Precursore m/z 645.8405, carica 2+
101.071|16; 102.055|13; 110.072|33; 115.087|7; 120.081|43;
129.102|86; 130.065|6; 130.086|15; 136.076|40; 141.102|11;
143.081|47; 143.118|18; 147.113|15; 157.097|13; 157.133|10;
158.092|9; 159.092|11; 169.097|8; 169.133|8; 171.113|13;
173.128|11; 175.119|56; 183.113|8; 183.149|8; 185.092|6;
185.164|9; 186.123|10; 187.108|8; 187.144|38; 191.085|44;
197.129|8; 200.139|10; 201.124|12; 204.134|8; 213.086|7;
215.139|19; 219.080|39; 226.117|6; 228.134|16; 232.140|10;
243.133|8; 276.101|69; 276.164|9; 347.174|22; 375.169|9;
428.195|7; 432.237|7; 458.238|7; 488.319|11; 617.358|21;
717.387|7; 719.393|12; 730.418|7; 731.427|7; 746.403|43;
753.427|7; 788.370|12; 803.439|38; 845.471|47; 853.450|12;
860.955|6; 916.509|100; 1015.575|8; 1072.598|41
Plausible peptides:
1. SMGVAVEELVTR | firm, 99%
Formula: C54H95N15O19S
Calculated monoisotopic mass: 1289.6649 Da
Error: +1.2 ppm
Matched intensity: 59%
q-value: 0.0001
Observed mass: 1289.666 Da
Annotation:
y1 +R	175.12
y2 +T	276.16
y4 +LV	488.32
y5 +E	617.36
y6 +E	746.40
y7 +V	845.47
y8 +A	916.51
y9 +V	1015.58
y10 +G	1072.60
b2 +SM	219.08
b3 +G	276.10
b4 +V	375.17
y1-NH3	158.09
b5-H2O	428.20
a2	191.09
a4	347.17
GV-CO internal	129.10
VA-CO internal	143.12
GV internal	157.10
VA internal	171.11
VT-CO internal	173.13
VT-H2O internal	183.11
VT internal	201.12
EL-CO internal	215.14
GVA internal	228.13
EL internal	243.13
E immonium	102.06

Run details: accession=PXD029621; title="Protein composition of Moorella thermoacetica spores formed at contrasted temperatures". The sample was taken from Moorella thermoacetica ATCC 39073. Experimental condition: strain: ATCC 39073; material: spores; treatment: sporulation at 55 °C; medium: meat liver agar; extract: total spore protein extract. Proteolysis was carried out with trypsin. Data were collected with HCD fragmentation on Exactive Plus.